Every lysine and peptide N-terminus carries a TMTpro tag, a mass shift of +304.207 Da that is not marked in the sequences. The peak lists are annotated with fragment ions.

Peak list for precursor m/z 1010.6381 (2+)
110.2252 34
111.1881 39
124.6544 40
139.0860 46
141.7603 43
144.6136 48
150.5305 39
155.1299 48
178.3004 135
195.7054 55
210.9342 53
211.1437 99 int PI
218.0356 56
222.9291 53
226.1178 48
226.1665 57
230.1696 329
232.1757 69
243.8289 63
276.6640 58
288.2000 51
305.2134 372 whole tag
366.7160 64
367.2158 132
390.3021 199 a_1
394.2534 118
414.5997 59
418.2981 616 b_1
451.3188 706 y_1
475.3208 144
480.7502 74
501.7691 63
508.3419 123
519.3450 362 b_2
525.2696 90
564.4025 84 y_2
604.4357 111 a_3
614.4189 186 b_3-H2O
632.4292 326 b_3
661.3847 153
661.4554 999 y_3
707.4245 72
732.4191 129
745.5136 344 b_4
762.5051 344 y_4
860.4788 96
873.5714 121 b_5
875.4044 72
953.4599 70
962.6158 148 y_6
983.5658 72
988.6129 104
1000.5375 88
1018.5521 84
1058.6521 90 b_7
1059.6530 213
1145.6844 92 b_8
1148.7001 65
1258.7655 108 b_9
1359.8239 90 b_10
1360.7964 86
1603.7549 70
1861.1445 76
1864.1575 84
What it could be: {"ITILQNASITPIK": 0.99}
Chemical formula: C80[13C]14H164N18[15N]4O25; Monoisotopic mass: 2019.2589 Da; Explained intensity: 59%; Protein: Filamin A-interacting protein 1-like (Filip1l, Q6P6L0); Precursor neutral mass: 2019.262 Da; Residues the ladder does not order: N6-A7

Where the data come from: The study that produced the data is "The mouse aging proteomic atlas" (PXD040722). Species sampled: Mus musculus. The sample: strain: C57BL/6J; genotype: wild type; mixed in run: ages 6, 15, 24 and 30 months. Protease used: trypsin. Spectra were acquired on Orbitrap Fusion Lumos.